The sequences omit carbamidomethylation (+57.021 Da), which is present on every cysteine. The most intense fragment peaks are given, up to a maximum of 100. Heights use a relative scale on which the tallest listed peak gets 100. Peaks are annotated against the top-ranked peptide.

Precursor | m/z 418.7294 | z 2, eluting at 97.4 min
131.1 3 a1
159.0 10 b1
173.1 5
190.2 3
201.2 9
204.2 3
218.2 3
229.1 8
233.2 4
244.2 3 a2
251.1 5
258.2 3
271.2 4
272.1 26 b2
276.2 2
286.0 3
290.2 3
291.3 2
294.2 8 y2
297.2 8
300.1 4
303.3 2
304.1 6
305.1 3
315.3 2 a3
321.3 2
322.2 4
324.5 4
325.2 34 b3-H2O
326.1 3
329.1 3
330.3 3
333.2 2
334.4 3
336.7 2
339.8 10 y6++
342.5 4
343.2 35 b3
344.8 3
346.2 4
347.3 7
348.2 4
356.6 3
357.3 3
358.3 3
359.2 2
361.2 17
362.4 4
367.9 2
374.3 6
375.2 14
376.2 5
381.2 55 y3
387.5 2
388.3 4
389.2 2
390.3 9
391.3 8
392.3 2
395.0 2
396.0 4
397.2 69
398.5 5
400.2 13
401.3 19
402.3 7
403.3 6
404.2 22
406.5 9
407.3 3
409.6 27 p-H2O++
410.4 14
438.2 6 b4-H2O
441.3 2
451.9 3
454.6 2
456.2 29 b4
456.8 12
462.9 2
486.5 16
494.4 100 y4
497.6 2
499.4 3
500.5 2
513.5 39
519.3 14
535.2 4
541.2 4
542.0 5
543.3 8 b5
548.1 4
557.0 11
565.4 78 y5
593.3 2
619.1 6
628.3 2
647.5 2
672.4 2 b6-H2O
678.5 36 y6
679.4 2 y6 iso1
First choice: (carb)-DLAISFK, probability 0.85
Elemental formula: C38H61N9O12; Calculated mass: 835.4440 Da; Precursor error: +0.3 ppm; Backbone bonds with an ion: 5 of 6; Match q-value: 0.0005; Protein: Oligopeptide transport ATP-binding protein OppD (oppD, P24136); Residues: 12-18; Species: Bacillus subtilis; Neutral mass: 835.444 Da; Order not fixed by the main ion series: F6-K7

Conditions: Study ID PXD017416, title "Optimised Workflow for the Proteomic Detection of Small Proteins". Organism of origin: Bacillus subtilis subsp. subtilis str. 168. The digest was prepared with trypsin. Fragmentation = CID. MS2 resolution: low (0.5 m/z tolerance).